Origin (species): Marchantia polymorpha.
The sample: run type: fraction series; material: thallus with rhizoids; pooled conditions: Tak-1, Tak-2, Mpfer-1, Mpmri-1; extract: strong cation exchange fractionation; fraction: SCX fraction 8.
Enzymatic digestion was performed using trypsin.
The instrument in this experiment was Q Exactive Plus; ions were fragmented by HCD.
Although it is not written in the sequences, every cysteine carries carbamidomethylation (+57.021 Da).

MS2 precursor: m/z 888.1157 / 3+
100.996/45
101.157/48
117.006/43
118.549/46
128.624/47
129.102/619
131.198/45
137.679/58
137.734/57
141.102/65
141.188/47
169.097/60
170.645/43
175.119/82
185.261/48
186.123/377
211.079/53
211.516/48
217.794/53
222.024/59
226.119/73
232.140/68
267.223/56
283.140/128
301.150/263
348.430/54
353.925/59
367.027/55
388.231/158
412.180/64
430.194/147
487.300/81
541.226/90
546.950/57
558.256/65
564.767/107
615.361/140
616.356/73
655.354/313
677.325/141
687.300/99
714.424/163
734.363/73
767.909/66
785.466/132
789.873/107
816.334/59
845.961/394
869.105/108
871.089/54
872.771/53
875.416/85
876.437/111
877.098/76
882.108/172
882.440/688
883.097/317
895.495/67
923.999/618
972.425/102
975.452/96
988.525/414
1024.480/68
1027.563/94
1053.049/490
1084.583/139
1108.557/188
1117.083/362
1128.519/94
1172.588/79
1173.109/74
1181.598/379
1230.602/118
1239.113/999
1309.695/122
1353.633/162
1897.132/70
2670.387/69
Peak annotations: 169.097 [b2-NH3] | 175.119 [y1] | 186.123 [b2] | 226.119 [PQ internal] | 232.140 [y2] | 283.140 [b3-H2O] | 301.150 [b3] | 388.231 [y4] | 412.180 [b4-H2O] | 430.194 [b4] | 487.300 [y5] | 541.226 [b5-NH3] | 558.256 [b5] | 564.767 [b10++] | 615.361 [y6] | 655.354 [y13++] | 677.325 [b12++] | 687.300 [b6] | 714.424 [y7] | 767.909 [y15++] | 785.466 [y8] | 789.873 [b14++] | 816.334 [b7] | 845.961 [y16++] | 869.105 [y24+++] | 875.416 [b16++] | 882.108 [prec-H2O+++] | 882.440 [prec-NH3+++] | 895.495 [y17++] | 923.999 [y18++] | 972.425 [b9] | 988.525 [y19++] | 1024.480 [b19++] | 1027.563 [y10] | 1053.049 [y20++] | 1084.583 [y11] | 1108.557 [y21-NH3++] | 1117.083 [y21++] | 1128.519 [b10] | 1172.588 [y22-H2O++] | 1181.598 [y22++] | 1230.602 [y23-NH3++] | 1239.113 [y23++] | 1309.695 [y13] | 1353.633 [b12]
Sequences that fit: {"GKDEQEEGVRPQPQGNQAVQVGVGR": "99%"}
PTMs: none | Elemental formula: C109H180N38O40 | Calculated monoisotopic mass: 2661.3219 Da | Precursor mass error: +1.3 ppm | Bond coverage: 21 of 24 | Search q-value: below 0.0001 | Taxon: Marchantia polymorpha